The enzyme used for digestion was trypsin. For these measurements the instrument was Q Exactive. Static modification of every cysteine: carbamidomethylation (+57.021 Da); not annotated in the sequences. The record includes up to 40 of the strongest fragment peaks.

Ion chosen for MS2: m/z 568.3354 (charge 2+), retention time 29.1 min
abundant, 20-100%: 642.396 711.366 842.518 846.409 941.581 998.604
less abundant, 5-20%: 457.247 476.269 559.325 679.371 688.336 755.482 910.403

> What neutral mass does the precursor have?
From (m/z − 1.00728) × 2 we get 1134.656 Da.

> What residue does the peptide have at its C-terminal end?
Residue: arginine (R).

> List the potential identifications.
- HGVSIPTVAVR 99%

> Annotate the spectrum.
998.604 -> y10, 642.396 -> y6, 842.518 -> y8, 941.581 -> y9, 559.325 -> parent-H2O++, 755.482 -> y7

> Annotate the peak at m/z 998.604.
The identity of the m/z 998.604 peak is y10: the last 10 residues (GVSIPTVAVR), charge 1+.

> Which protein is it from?
(thale cress) hypothetical protein (AT9943_LOCUS7852, A0A7G2EEC1), residues 308 to 318; number of other genes with the same peptide: 4.

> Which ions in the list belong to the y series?
y6, y7, y8, y9 and y10.